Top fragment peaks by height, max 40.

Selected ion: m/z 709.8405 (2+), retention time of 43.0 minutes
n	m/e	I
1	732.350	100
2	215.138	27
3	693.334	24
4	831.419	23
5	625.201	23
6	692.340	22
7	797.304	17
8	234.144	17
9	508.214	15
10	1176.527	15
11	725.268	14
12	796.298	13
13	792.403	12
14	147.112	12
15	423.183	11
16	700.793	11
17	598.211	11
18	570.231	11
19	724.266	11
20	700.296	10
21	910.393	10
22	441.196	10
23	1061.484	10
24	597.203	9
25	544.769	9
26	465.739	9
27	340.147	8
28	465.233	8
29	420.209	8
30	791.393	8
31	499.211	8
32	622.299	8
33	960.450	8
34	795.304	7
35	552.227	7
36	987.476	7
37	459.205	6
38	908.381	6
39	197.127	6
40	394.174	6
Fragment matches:
  147.112 y1 +K
  234.144 y2 +S
  420.209 y4 +GE
  732.350 y7 +PSQ
  831.419 y8 +V
  960.450 y9 +E
  1176.527 y11 +DT
  459.205 b4
  340.147 b3-H2O
  441.196 b4-H2O
  570.231 b5-H2O
  215.138 a2
  197.127 int VP
  499.211 int PSQGE
Candidates:
- EIDTEVPSQGESK - 0.90
Modified residues: none
Molecular formula: C58H95N15O26
Calculated monoisotopic mass: 1417.6573 Da
Cleavages seen: 7 of 12
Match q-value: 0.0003
Neutral mass: 1417.666 Da

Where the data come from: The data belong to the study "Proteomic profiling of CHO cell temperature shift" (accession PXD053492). The sample is from Cricetulus griseus. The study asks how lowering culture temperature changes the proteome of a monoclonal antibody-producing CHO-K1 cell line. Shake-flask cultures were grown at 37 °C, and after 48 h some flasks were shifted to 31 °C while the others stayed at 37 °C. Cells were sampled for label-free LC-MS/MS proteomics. Conditions of this sample: strain: CHO-K1 (monoclonal antibody producing); material: cells; medium: SFM-II; treatment: temperature shift to 31 °C. Peptides were generated by digestion with trypsin. The instrument in this experiment was Orbitrap Eclipse; ions were fragmented by HCD.